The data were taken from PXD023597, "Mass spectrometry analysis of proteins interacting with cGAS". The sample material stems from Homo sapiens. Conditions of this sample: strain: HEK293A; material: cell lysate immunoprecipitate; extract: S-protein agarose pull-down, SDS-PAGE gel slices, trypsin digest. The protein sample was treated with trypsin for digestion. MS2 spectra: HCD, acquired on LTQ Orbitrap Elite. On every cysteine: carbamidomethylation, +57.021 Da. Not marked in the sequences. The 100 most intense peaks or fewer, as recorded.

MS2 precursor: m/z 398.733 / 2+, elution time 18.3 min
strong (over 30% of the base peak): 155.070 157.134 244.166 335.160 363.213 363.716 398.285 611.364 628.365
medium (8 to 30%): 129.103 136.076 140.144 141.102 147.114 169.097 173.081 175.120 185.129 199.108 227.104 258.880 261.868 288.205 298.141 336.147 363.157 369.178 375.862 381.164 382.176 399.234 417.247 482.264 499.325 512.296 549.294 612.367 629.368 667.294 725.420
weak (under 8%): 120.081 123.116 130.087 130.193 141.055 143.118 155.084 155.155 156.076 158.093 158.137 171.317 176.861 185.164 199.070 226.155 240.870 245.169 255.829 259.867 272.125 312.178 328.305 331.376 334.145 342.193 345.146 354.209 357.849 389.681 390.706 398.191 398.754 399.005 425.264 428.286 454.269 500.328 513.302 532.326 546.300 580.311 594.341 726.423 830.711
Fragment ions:
mz,ion
129.10,y1-18
130.09,y1-17
141.10,a2
147.11,y1
169.10,b2
226.16,y2-18
244.17,y2
245.17,y2 isotope
272.13,int EAA
298.14,b3
354.21,y7-18^2+
363.21,y7^2+
363.72,y7^2+ isotope
369.18,b4
428.29,y4
482.26,int PEAAL
499.33,y5
500.33,y5 isotope
628.37,y6
629.37,y6 isotope
725.42,y7
726.42,y7 isotope
Top candidate: APEAALPK
Est. probability: 0.99
Runners-up: n/a
Modifications: none
Theoretical neutral mass: 795.4491 Da
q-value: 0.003
Protein match: Cyclic GMP-AMP synthase (CGAS, Q8N884)
Protein positions: 40-47
Species: Homo sapiens
Observed mass: 795.451 Da
Termini: one end was not made by the enzyme
Order taken from the database: A5-L6